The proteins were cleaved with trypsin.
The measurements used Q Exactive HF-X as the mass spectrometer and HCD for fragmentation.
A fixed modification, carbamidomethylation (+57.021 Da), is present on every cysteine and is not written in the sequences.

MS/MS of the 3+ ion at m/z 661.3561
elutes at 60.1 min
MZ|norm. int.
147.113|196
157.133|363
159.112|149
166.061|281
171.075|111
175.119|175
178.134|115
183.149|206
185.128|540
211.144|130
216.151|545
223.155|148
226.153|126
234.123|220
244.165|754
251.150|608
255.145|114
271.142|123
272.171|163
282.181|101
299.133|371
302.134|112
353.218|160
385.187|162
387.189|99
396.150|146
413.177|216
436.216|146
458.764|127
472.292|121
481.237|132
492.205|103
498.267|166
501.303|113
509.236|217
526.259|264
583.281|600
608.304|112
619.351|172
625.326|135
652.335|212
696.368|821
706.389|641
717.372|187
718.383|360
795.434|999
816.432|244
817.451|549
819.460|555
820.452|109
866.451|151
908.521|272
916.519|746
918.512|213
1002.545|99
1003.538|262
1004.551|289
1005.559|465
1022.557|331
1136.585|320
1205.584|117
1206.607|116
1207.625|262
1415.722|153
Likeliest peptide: IHSTKPICEPISFTVPR [very strong]
Molecular formula: C89H144N24O25S
Calculated mass: 1981.0455 Da
Explained intensity: 23%
Bonds covered: 10 of 16
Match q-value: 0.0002
Peak labels: 175.119 is y(1) | 223.155 is a(2) | 251.150 is b(2) | 255.145 is y(2)-NH3 | 272.171 is y(2) | 458.764 is y(8)++ | 472.292 is y(4) | 619.351 is y(5) | 706.389 is y(6) | 819.460 is y(7) | 866.451 is y(15)++ | 916.519 is y(8) | 1205.584 is y(10) | 1415.722 is y(12)